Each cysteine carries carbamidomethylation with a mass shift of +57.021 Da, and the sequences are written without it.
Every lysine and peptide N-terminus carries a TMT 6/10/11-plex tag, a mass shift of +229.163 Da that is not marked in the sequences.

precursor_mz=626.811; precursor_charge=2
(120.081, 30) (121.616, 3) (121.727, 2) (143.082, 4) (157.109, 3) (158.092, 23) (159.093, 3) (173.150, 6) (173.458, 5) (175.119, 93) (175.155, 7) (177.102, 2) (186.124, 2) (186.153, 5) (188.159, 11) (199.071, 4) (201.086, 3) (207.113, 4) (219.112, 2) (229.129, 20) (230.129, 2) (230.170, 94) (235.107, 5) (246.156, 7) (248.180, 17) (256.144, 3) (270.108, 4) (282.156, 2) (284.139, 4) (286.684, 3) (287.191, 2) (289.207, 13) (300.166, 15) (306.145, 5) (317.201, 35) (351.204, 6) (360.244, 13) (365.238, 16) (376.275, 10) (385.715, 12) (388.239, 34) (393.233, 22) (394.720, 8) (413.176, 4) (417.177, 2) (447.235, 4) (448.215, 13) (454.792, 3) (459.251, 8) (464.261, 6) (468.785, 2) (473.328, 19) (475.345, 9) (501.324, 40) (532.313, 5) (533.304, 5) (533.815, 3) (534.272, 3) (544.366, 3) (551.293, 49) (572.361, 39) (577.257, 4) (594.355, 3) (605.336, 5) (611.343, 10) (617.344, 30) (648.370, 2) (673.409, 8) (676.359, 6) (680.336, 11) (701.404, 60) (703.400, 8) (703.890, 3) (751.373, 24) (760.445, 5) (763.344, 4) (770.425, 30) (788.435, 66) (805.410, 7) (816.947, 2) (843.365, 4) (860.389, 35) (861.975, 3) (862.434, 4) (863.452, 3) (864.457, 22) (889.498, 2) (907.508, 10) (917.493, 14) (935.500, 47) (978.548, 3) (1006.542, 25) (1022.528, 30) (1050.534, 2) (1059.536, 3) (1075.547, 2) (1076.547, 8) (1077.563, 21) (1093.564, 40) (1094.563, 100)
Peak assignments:
tag ion	230.17
y1	175.12
y7	860.39
y1-NH3	158.09
b1	393.23
a1	365.24
y4	448.22
b4	805.41
b3	676.36
b5	862.43
y5	577.26
y7-NH3	843.37
y1-H2O	157.11
imm. W	159.09
a3	648.37
Interpretation: YPWEGSER (very strong, 99%)
Modified residues: only the fixed ones; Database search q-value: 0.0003; Observed mass: 1251.607 Da
Apparently also in the isolation window: SALAESFAAR, 2+, precursor 626.35. Ions: y2 246.16, b2 388.24, y4 464.26, b3 501.32, y5 551.29, b4 572.36, y6 680.34, b5 701.40, y7 751.37, b6 788.44, y8 864.46, b7 935.50, b8 1006.54

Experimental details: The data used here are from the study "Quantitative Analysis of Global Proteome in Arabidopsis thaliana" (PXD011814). The sample material stems from Arabidopsis thaliana. Conditions of this sample: material: seedling. Enzyme: trypsin. The mass spectrometer used was Q Exactive, with HCD as the fragmentation method.